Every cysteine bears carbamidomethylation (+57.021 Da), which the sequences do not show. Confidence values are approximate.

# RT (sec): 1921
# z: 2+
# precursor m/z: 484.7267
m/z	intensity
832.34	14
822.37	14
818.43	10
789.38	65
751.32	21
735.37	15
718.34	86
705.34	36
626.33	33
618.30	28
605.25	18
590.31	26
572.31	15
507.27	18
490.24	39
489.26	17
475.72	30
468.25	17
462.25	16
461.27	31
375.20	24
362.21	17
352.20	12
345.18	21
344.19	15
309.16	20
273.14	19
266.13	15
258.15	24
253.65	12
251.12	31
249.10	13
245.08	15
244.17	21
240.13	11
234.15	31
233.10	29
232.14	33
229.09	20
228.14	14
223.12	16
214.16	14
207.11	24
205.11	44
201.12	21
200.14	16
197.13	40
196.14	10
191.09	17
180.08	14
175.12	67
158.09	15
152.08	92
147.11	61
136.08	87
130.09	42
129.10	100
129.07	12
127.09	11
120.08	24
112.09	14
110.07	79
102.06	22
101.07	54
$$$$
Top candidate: [Acetyl]-HALDDAER, 90%
Elemental formula: C39H61N13O16
Calculated monoisotopic mass: 967.4359 Da
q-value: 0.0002
Assigned peaks: y1 = 175.12, y3 = 375.20, y5 = 605.25, y6 = 718.34, y7 = 789.38, b1 = 180.08, b2 = 251.12, y1-NH3 = 158.09, b2-H2O = 233.10, a1 = 152.08, a2 = 223.12, precursor-H2O(2+) = 475.72, E immonium = 102.06, H immonium = 110.07, R-NH3 immonium = 112.09

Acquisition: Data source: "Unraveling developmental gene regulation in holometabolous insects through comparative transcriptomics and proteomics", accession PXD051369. Source organism: Bombyx mori. Conditions of this sample: material: whole animal; time: pupa, day 3 post-pupation; stage: pupa. Peptides were produced with trypsin as the protease. Fragment spectra were generated by HCD and measured on Orbitrap Exploris 480.